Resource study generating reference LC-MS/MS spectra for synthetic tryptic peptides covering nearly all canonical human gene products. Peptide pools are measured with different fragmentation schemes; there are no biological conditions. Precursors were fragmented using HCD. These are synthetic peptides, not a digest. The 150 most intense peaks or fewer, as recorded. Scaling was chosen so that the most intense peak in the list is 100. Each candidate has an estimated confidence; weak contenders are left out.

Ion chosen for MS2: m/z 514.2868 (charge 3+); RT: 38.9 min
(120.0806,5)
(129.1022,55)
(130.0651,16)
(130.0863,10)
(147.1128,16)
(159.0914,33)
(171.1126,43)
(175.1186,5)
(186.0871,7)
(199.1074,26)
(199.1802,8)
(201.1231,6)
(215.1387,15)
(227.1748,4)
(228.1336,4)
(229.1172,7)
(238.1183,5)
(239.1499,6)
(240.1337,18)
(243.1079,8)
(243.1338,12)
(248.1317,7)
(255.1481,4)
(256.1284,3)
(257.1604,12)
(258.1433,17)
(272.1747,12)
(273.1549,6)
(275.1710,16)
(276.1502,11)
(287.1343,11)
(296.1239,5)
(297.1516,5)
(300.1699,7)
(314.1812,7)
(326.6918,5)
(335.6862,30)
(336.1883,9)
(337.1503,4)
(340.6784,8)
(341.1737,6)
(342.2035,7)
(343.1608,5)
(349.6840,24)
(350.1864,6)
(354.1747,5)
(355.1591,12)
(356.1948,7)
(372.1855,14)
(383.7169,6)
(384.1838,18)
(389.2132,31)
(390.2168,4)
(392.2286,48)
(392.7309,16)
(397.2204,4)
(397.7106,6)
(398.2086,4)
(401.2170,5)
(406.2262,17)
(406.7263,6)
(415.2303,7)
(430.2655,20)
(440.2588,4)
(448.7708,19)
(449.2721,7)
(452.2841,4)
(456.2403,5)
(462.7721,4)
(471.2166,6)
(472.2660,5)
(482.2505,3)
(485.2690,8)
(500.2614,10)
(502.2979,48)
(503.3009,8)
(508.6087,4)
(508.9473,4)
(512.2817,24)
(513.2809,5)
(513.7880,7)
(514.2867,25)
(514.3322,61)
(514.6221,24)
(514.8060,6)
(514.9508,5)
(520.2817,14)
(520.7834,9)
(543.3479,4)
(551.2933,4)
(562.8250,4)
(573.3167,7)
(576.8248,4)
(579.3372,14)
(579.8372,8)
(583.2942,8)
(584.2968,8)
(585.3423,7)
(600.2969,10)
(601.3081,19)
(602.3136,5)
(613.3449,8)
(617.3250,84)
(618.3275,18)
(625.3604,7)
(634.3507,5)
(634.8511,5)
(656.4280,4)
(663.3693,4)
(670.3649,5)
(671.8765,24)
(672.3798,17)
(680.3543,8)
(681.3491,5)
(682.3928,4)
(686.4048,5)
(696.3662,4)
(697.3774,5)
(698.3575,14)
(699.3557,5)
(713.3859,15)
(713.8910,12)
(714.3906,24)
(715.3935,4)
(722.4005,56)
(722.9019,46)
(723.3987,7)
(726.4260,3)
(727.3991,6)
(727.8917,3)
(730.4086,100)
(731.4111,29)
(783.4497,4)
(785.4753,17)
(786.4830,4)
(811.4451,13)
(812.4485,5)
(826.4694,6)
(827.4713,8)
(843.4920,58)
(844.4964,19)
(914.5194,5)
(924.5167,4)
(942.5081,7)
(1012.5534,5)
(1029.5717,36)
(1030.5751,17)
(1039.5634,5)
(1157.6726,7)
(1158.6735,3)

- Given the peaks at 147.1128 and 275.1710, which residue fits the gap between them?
  The residue matching the gap of 128.0582 is glutamine (Q), residue mass 128.0586.

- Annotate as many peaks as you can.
  y1 147.1128 | y2 275.1710 | y3 389.2132 | y4 502.2979 | y5 617.3250 | y6 730.4086 | y7 843.4920 | y8 1029.5717 | y9 1157.6726 | y9++ 579.3372 | y11++ 671.8765 | y12++ 722.4005 | b2 199.1074 | b3 256.1284 | b4 384.1838 | b5 512.2817 | b6 698.3575 | b6++ 349.6840 | b7 811.4451 | b7++ 406.2262 | b8++ 462.7721 | b9 1039.5634 | b9++ 520.2817 | b10++ 576.8248 | y1-H2O 129.1022 | y1-NH3 130.0863 | y2-H2O 257.1604 | y2-NH3 258.1433 | y3-NH3 372.1855 | y4-NH3 485.2690 | y5-NH3 600.2969 | y6-NH3 713.3859 | y7-NH3 826.4694 | y8-NH3 1012.5534 | y11-NH3++ 663.3693 | b3-H2O 238.1183 | b5-NH3++ 248.1317 | b6-H2O 680.3543 | b6-H2O++ 340.6784 | b6-NH3++ 341.1737 | b7-H2O++ 397.2204 | b7-NH3++ 397.7106 | a2 171.1126 | a3 228.1336 | a4 356.1948 | a6 670.3649 | a7 783.4497 | p-NH3+++ 508.6087 | p+++ 514.2867 | int GQ 186.0871 | int LL-CO 199.1802 | int LD-CO 201.1231 | int LL 227.1748 | int LD 229.1172 | int NQ 243.1079 | int WL-CO 272.1747 | int TGQ 287.1343 | int WL 300.1699 | int GQK 314.1812 | int LLD 342.2035 | int DLN 343.1608 | int TGQK 415.2303 | int DLNQ 471.2166 | int GQKW 500.2614 | W immonium 159.0914 | b6++ 13C 350.1864 | y3 13C 390.2168 | b7-NH3++ 13C 398.2086 | b7++ 13C 406.7263 | y4 13C 503.3009 | p-NH3+++ 13C 508.9473 | b5 13C 513.2809 | p+++ 13C 514.6221 | b9++ 13C 520.7834 | y9++ 13C 579.8372 | y5 13C 618.3275 | y11++ 13C 672.3798 | b6 13C 699.3557 | y12++ 13C 722.9019 | y12++ 13C2 723.3987 | y6 13C 731.4111 | b7 13C 812.4485 | y7 13C 844.4964 | y8 13C 1030.5751 | y9 13C 1158.6735

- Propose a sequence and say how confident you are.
  PTGQKWLLDLNQK
Estimated probability: 99%
Runners-up: none found

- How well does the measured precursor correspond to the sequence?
  Against the calculated m/z of 514.2876, the error is -1.5 ppm.